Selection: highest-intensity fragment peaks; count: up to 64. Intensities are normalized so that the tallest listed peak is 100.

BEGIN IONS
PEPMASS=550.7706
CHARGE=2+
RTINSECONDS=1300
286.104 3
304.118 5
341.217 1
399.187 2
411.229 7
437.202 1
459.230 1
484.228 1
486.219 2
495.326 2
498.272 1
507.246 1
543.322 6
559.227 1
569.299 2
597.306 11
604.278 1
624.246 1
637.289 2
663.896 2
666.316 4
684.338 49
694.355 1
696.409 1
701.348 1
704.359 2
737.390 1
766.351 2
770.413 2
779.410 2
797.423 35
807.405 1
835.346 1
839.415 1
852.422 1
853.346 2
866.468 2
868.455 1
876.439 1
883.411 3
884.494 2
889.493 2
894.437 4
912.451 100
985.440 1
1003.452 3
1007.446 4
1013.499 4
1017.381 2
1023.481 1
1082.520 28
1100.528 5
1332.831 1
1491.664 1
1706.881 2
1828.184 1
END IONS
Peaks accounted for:
  411.229 y3 +YTK
  597.306 y4 +W
  684.338 y5 +S
  797.423 y6 +L
  912.451 y7 +D
  1013.499 y8 +T
  304.118 b3 +STD
  779.410 y6-H2O
  894.437 y7-H2O
  286.104 b3-H2O
  399.187 b4-H2O
  486.219 b5-H2O
  1100.528 p
Likeliest peptide: STDLSWYTK
Confidence: 99%
Modified residues: none
Matched intensity: 69%
Bonds covered: 6 of 8
Neutral mass: 1099.527 Da
Residues whose order the peaks leave open: Y7-K9

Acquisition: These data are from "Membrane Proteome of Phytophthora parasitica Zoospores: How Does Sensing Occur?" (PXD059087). Source organism: Phytophthora nicotianae. Cleavage enzyme: trypsin. Spectrometer: timsTOF Pro.